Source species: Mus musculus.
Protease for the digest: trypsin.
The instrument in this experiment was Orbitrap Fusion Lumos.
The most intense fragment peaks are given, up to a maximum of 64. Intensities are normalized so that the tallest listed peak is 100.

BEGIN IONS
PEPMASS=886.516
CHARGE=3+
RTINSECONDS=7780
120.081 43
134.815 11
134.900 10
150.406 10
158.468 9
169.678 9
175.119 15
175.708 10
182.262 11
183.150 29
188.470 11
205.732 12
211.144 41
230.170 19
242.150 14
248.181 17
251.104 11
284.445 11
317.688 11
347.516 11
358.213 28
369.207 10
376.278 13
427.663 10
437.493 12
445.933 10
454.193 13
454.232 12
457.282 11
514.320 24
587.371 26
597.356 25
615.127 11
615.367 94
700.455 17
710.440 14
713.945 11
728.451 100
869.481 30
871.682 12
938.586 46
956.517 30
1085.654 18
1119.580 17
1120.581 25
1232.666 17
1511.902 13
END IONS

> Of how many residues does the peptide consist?
21 amino acid residues.

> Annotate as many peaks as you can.
175.119 = y1, 869.481 = y7, 956.517 = y8, 1119.580 = y9, 1232.666 = y10, 514.320 = b3, 615.367 = b4, 728.451 = b5, 938.586 = b7, 1085.654 = b8, 597.356 = b4-H2O, 710.440 = b5-H2O, 587.371 = a4, 700.455 = a5, 183.150 = int. IP-CO, 211.144 = int. IP, 242.150 = int. QL, 251.104 = int. YS, 358.213 = int. PLF, 454.232 = int. PIEN, 457.282 = int. PLFV, 120.081 = immonium F, 230.170 = cleaved tag

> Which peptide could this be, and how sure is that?
(+229.16)-GLNTIPLFVQLLYSPIENIQR
Probability correct: 99%